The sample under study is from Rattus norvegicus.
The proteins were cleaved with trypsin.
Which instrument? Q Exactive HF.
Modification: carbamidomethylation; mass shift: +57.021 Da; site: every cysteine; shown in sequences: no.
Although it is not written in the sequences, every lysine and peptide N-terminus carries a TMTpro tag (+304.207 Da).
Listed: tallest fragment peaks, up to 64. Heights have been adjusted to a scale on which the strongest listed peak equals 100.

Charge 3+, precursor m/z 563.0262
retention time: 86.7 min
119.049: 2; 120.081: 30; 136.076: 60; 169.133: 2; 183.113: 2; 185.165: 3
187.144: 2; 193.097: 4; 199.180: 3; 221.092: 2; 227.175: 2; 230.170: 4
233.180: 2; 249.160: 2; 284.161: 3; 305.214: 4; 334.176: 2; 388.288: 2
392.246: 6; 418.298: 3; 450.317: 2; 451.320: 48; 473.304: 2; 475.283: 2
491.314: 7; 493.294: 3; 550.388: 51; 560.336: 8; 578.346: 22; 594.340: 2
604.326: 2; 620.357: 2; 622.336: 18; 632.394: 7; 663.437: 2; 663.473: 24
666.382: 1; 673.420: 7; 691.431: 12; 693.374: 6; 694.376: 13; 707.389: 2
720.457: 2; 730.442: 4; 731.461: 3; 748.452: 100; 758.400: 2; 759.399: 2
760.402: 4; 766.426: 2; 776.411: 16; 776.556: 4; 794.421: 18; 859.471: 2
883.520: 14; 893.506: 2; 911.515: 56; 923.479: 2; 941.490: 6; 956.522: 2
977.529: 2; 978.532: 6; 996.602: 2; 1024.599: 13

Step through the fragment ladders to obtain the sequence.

The uncharged mass of the precursor at m/z 563.0262 (3+) is 1686.057 Da.

y series (read from the C-terminus; start 19.018, water plus a proton):
y1 451.320: +432.302 = K(+304.21)
y2 550.388: +99.068 = V
y3 663.473: +113.085 = L/I
y4 776.556: +113.083 = L/I
How far from the last y ion to MH+? 910.51 = an unassigned stretch

b series, reading in from the N-terminus, initial value a proton (1.007):
b1 392.246: +391.239 = S with the terminal +304.21
b2 491.314: +99.068 = V
b3 578.346: +87.032 = S
b4 691.431: +113.085 = L/I
b5 748.452: +57.021 = G
b6 911.515: +163.063 = Y
b7 1024.599: +113.084 = L/I
The whole peptide (MH+ - H2O) lies 644.45 above the last b ion, matching an unassigned stretch

The peptide comes out as SVSIGYLLVK, calculated mass 1686.058 Da. The masses do not tell L from I, so that choice is not read from the ladders.

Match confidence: near certain
Peaks accounted for:
136.076 → immonium Y
193.097 → int GY-CO
199.180 → int LL-CO
221.092 → int GY
227.175 → int LL
305.214 → intact tag
334.176 → int IGY
392.246 → b1
451.320 → y1
473.304 → b2-H2O
491.314 → b2
550.388 → y2
560.336 → b3-H2O
578.346 → b3
663.437 → a4
663.473 → y3
673.420 → b4-H2O
691.431 → b4
720.457 → a5
730.442 → b5-H2O
748.452 → b5
776.556 → y4
883.520 → a6
893.506 → b6-H2O
911.515 → b6
996.602 → a7
1024.599 → b7